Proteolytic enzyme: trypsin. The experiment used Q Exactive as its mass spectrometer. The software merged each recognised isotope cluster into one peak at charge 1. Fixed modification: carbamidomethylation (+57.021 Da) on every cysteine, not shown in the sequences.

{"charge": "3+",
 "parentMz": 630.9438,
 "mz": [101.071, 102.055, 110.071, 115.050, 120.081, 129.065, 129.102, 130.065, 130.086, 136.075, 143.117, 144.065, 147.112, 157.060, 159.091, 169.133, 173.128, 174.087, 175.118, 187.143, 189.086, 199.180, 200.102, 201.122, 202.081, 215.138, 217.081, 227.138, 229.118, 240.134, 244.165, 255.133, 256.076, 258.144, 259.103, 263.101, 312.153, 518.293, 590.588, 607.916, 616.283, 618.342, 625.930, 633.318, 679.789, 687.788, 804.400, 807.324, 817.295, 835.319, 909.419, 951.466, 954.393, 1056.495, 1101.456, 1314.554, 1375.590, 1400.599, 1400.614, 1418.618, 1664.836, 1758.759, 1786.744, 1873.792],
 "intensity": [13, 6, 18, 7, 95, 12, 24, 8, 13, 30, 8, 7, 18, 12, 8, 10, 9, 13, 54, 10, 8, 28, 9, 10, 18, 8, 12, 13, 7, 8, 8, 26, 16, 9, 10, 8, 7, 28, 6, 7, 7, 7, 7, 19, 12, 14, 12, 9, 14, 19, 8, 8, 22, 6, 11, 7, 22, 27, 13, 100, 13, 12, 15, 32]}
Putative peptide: NSGVDPVQFFEDTLER plus a calcium ion in place of two protons (+37.947 Da), site not determined
How sure: low
Other candidates: none close
Neutral mass: 1889.810 Da
Labelled peaks: 101.071 [imm Q], 102.055 [imm E], 120.081 [imm F], 174.087 [a2+], 175.118 [y1+], 202.081 [b2+], 259.103 [b3+], 518.293 [y4+], 633.318 [y5+], 807.324 [a8+], 835.319 [b8+], 909.419 [y7+], 1056.495 [y8+], 1758.759 [y15-H2O+]